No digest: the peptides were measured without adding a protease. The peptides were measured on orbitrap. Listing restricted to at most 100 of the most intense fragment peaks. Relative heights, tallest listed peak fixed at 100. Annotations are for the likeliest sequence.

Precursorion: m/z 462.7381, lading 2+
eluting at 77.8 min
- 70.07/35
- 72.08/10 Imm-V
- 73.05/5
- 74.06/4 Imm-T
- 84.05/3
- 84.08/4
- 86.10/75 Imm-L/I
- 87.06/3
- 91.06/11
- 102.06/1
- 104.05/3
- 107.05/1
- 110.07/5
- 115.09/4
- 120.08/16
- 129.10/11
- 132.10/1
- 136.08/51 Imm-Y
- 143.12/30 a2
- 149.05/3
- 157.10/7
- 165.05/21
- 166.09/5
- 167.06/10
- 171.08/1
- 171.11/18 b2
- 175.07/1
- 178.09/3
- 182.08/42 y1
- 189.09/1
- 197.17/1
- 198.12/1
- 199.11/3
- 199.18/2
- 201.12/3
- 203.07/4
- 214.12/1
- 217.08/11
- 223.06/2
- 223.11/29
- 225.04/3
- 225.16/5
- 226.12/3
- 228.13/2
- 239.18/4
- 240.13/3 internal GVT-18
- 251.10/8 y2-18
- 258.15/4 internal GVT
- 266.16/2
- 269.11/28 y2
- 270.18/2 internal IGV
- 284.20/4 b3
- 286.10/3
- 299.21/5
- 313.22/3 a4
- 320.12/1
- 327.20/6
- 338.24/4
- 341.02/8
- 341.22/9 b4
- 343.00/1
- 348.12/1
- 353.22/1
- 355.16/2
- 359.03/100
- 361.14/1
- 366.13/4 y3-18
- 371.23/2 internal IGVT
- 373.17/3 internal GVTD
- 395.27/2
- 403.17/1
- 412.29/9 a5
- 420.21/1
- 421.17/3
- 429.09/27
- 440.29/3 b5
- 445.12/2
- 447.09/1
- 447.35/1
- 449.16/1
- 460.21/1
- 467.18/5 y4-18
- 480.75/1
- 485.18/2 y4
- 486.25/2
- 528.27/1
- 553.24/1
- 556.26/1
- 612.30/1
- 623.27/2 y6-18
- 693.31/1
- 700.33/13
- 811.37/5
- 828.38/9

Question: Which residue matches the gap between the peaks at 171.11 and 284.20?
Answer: The residue matching the gap of 113.09 is leucine or isoleucine (L/I), residue mass 113.08.

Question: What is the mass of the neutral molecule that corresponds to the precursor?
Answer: In daltons, 923.462, from (m/z − 1.00728) × 2.

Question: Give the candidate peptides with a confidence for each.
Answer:
- GLIGVTDSY 99%

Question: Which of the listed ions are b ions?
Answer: b2, b3, b4 and b5.

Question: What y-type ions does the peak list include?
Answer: y1, y2 and y4.

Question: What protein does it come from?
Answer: E3 ubiquitin-protein ligase TRIM32 (TRIM32, Q13049), residues 440 to 448.